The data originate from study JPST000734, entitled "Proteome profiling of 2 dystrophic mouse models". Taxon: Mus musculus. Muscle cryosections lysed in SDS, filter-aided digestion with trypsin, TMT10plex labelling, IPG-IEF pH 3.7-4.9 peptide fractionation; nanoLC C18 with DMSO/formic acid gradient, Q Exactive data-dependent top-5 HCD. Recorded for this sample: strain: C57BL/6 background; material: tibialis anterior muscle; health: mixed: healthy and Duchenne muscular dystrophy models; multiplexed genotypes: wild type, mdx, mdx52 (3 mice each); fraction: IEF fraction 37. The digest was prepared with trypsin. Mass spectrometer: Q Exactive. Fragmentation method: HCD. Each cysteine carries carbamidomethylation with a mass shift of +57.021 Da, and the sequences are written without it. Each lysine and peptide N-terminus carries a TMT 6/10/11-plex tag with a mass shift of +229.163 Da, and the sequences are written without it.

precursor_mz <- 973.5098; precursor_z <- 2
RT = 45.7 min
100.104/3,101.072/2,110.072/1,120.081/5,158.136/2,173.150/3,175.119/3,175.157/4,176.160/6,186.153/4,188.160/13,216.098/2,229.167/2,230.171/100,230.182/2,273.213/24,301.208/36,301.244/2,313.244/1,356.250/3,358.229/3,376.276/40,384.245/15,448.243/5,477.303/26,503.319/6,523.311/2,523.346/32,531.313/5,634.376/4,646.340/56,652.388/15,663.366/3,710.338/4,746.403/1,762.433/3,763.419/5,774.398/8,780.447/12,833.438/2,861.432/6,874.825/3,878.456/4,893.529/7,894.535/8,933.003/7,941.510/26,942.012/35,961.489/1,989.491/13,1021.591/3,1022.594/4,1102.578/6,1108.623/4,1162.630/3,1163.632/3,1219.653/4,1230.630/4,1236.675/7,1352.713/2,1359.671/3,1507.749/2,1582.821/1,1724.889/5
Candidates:
1. SMFDQSQIQEFK - 0.99
Mods: only the fixed ones
Calculated mass: 1945.0021 Da
Backbone bonds with an ion: 9 of 11
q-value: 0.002
Organism: Mus musculus
Precursor neutral mass: 1945.005 Da
Specificity: one end was not made by the enzyme
Order taken from the database: S1-M2, F3-D4
Peak labels: 376.276 -> y1 +K, 523.346 -> y2 +F, 652.388 -> y3 +E, 780.447 -> y4 +Q, 893.529 -> y5 +I, 1021.591 -> y6 +Q, 1108.623 -> y7 +S, 1236.675 -> y8 +Q, 448.243 -> b2 +SM, 710.338 -> b4 +FD, 634.376 -> y3-H2O, 762.433 -> y4-H2O, 763.419 -> y4-NH3, 1219.653 -> y8-NH3, 101.072 -> immonium Q, 120.081 -> immonium F, 230.171 -> cleaved tag, 894.535 -> y5 13C, 1022.594 -> y6 13C